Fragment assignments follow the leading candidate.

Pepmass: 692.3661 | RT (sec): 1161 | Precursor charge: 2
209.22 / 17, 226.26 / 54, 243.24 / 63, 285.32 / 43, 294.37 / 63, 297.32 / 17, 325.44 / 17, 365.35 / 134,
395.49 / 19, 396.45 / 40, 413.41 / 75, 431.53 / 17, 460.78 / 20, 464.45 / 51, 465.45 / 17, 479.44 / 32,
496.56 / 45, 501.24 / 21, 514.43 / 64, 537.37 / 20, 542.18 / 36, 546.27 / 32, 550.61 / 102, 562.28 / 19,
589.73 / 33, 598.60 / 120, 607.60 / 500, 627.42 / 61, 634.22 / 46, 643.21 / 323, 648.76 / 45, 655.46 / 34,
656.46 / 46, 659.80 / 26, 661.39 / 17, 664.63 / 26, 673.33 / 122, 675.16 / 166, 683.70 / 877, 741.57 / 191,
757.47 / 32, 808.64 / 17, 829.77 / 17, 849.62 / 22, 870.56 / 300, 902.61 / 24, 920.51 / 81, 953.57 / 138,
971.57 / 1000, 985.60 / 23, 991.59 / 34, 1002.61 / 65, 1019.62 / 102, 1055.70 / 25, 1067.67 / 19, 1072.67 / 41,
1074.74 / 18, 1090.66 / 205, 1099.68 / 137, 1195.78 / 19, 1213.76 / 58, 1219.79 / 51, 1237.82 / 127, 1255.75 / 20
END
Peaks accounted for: 294.37 = y2 +FK; 365.35 = y3 +A; 464.45 = y4 +V; 627.42 = y5 +Y; 741.57 = y6 +N; 870.56 = y7 +E; 971.57 = y8 +T; 1099.68 = y9 +K; 550.61 = y9^2; 1213.76 = y10 +N; 607.60 = y10^2; 643.21 = y11^2 +A; 285.32 = b3 +VAN; 413.41 = b4 +K; 514.43 = b5 +T; 757.47 = b7 +EN; 920.51 = b8 +Y; 1019.62 = b9 +V; 1090.66 = b10 +A; 1237.82 = b11 +F; 953.57 = y8-H2O; 598.60 = y10-H2O^2; 396.45 = b4-NH3; 902.61 = b8-H2O; 1002.61 = b9-NH3; 1072.67 = b10-H2O; 1219.79 = b11-H2O; 991.59 = a9; 683.70 = p-H2O^2; 465.45 = y4 iso1
Best match: VANKTENYVAFK
Reliability: 0.99
Not ruled out: none found
Mods: none
Elemental formula: C63H98N16O19
Monoisotopic mass: 1382.7194 Da
Bonds covered: 11 of 11
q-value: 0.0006
From protein: Vesicle-associated protein 2-1 (PVA21, Q9LVU1)

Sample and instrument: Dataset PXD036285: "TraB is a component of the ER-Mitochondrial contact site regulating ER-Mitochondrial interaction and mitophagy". organism=Arabidopsis thaliana. Arabidopsis PSB-D cell culture expressing VAP27-1-GSrhino; tandem affinity purification with digitonin or Triton X-100, trypsin digestion, LC-MS/MS on LTQ Orbitrap Velos, label-free. The sample: material: cell suspension culture; strain: PSB-D. Digest: trypsin. Note that the instrument was LTQ Orbitrap Velos. Fragments were measured at unit resolution, so match them within 0.5 m/z.